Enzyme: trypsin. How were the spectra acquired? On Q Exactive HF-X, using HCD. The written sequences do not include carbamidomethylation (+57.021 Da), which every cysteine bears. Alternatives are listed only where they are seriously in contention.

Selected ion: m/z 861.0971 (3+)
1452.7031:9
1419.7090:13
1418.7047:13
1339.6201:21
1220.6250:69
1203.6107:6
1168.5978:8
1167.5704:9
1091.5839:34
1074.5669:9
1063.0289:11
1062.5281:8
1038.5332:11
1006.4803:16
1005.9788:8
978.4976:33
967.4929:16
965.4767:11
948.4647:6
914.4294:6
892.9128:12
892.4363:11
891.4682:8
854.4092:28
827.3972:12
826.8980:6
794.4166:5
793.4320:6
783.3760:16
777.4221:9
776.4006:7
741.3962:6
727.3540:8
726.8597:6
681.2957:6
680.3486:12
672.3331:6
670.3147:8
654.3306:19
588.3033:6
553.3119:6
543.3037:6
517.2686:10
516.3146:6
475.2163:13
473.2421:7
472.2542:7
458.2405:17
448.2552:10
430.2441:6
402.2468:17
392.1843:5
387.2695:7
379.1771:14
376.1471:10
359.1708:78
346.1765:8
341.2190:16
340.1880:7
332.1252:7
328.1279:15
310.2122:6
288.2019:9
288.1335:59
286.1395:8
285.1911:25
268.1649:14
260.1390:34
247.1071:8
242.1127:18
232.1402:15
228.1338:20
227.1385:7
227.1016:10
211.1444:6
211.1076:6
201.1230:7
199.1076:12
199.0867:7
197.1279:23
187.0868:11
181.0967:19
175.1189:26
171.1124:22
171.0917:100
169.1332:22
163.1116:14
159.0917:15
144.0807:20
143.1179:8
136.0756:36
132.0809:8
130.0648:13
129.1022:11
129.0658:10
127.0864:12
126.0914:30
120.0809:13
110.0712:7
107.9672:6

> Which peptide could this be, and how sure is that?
{"TWAVLGK[+42.0106]MAELGDEALAEHDAVGR": "very high"}

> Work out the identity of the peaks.
m/z 110.0712: immonium H
m/z 126.0914: immonium K(ac)-NH3
m/z 143.1179: immonium K(ac)
m/z 159.0917: immonium W
m/z 175.1189: y1+
m/z 228.1338: AVG internal
m/z 232.1402: y2+
m/z 260.1390: a2+
m/z 286.1395: LGD internal
m/z 288.1335: b2+
m/z 332.1252: MAE internal
m/z 341.2190: LGK[+42.0106] internal
m/z 359.1708: b3+
m/z 402.2468: y4+
m/z 430.2441: a4+
m/z 458.2405: b4+
m/z 517.2686: y5+
m/z 553.3119: b5-H2O+
m/z 654.3306: y6+
m/z 670.3147: y13++
m/z 726.8597: y14++
m/z 783.3760: y7+
m/z 826.8980: y16++
m/z 854.4092: y8+
m/z 967.4929: y9+
m/z 1005.9788: y19++
m/z 1006.4803: y19++ isotope
m/z 1038.5332: y10+
m/z 1062.5281: y20++
m/z 1063.0289: y20++ isotope
m/z 1167.5704: y11+
m/z 1339.6201: y13+
m/z 1452.7031: y14+

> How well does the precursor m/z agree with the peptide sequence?
The theoretical value, m/z 861.0954, yields a relative error of +2.0 ppm.

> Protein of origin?
UDP-N-acetylmuramoyl-tripeptide--D-alanyl-D-alanine ligase (murF, Q9S2W8), residues 361 to 384.